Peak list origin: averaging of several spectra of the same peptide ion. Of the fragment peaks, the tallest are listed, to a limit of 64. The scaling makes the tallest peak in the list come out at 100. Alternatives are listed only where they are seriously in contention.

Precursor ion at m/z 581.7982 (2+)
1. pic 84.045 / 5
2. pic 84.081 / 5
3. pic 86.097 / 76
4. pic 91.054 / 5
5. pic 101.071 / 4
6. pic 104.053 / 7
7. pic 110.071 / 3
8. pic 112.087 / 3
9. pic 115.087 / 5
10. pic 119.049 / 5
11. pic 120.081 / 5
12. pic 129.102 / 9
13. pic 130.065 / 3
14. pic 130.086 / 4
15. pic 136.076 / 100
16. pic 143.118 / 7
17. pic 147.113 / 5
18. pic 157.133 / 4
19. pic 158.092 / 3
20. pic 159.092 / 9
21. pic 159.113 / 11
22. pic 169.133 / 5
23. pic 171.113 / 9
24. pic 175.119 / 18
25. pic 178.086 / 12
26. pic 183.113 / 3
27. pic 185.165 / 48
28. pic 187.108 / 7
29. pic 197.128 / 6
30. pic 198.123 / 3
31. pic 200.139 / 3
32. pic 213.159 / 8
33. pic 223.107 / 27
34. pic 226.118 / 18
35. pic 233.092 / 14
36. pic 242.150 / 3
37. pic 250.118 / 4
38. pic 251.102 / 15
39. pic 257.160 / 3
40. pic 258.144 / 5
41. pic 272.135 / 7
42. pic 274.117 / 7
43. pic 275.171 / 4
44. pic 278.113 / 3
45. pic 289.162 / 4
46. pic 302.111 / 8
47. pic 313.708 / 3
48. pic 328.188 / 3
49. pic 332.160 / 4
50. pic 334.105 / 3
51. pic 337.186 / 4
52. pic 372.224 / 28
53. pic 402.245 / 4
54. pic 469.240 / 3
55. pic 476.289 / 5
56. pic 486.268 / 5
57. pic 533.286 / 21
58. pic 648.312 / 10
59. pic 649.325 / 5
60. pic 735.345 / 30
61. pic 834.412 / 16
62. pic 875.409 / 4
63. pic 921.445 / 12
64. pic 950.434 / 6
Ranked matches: {"VIDWYNPQK": 0.99}
Modified residues: none
Formula: C55H79N13O15
Cleavages seen: 7 of 8
Order not fixed by the main ion series: V1-I2
Peak labels:
ion	m/z
imm(Y)	136.076
imm(L/I)	86.097
a2	185.165
y3	372.224
int PQ	226.118
imm(W)	159.092
y1-18	129.102
int DW	302.111
b2	213.159
int DW-28	274.117
y7	950.434
y5	649.325
y4	486.268
y1	147.113
y2-17	258.144
imm(K-17)	84.081
imm(Q-17)	84.045
imm(Q)	101.071
y1-17	130.086
int YN-28	250.118
y2	275.171
int YN	278.113
y4-17	469.240
y2-18	257.160
int PQ-28	198.123
b3	328.188

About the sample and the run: Species: Escherichia coli. Fragmentation = HCD.